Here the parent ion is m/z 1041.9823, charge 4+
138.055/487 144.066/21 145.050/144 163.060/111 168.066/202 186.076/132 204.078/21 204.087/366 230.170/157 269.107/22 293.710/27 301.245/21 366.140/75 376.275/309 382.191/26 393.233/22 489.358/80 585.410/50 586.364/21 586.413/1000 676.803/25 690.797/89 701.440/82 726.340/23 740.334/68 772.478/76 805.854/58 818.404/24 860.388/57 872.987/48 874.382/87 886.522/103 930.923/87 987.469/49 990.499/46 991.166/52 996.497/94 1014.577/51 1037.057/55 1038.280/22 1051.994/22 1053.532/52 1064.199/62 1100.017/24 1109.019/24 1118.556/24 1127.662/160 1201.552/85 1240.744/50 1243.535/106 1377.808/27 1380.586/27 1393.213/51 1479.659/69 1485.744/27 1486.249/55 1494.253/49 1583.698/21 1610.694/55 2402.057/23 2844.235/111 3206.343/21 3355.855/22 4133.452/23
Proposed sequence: (+229.16)-YGN(+1378.48)MTEDHVMHLLQNADPLK(+229.16) isolated at M+2 (0.90)
Mods: a TMT 6/10/11-plex tag on the N-terminus, an N-glycan of composition HexNAc2Hex6 on N3 and a TMT 6/10/11-plex tag on K20
Elemental formula: C168[13C]8H282N32[15N]2O76S2
Monoisotopic mass: 4161.8897 Da
Intensity explained: 66%
Peak assignments:
y1 376.275
y2 489.358
y3 586.413
y3²⁺ 293.710
y4 701.440
y5 772.478
y6 886.522
y7 1014.577
y8 1127.662
y9 1240.744
y10 1377.808
y13²⁺ 872.987
b1 393.233
b17²⁺ 1100.017
HexNAc fragment oxonium 138.055
HexNAc fragment oxonium 144.066
HexNAc-2H2O oxonium 168.066
HexNAc-H2O oxonium 186.076
HexNAc oxonium 204.087
HexHexNAc oxonium 366.140
Y1³⁺ 996.497
Y2³⁺ 1064.199
Y1²⁺ 1494.253
int. MH 269.107
int. MHL 382.191
whole tag 230.170

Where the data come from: This one is from Homo sapiens. The sample: material: lung tissue; clinical group: never-smoker lung adenocarcinoma without EGFR or ALK alteration; extract: tryptic peptides, high-pH reversed-phase fraction, global proteome; fraction: 15. Proteins were cut into peptides with trypsin. Data were collected with HCD fragmentation on Q Exactive.